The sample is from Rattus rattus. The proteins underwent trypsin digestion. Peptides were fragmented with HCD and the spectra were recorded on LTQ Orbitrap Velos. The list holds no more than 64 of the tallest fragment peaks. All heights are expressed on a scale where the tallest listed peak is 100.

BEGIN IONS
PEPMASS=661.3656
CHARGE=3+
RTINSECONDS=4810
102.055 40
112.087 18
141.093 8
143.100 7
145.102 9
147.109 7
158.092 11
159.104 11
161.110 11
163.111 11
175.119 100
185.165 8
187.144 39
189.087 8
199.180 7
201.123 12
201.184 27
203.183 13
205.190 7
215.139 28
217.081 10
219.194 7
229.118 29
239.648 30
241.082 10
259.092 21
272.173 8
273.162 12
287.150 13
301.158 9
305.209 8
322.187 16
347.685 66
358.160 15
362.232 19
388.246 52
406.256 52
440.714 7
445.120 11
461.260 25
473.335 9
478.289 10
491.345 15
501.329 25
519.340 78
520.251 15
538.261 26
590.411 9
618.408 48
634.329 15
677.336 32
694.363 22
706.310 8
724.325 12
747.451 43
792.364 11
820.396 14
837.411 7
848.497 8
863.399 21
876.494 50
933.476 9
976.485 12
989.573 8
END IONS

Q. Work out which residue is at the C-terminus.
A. R, that is, arginine.

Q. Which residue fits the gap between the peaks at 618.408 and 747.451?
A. A residue mass of 129.043, that of glutamate (E), matches the observed gap of 129.043.

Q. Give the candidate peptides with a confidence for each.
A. [+304.2054]-TIVEELLADSEFRR (confident)

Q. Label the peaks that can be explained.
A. 175.119 is y(1), 478.289 is y(3), 239.648 is y(3)++, 694.363 is y(5), 347.685 is y(5)++, 440.714 is y(7)++, 406.256 is b(1), 519.340 is b(2), 618.408 is b(3), 747.451 is b(4), 876.494 is b(5), 989.573 is b(6), 158.092 is y(1)-NH3, 461.260 is y(3)-NH3, 677.336 is y(5)-NH3, 792.364 is y(6)-NH3, 863.399 is y(7)-NH3, 976.485 is y(8)-NH3, 501.329 is b(2)-H2O, 491.345 is a(2), 590.411 is a(3), 848.497 is a(5), 189.087 is int(SE-CO), 201.123 is int(VE-CO), 217.081 is int(SE), 229.118 is int(VE), 241.082 is int(EE-H2O), 259.092 is int(EE), 358.160 is int(VEE), 520.251 is int(SEFR), 102.055 is Imm-E, 112.087 is Imm-R-NH3, 305.209 is cleaved tag

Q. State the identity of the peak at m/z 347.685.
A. That's y(5)++ at m/z 347.685, in other words the last 5 residues (SEFRR), charge 2+.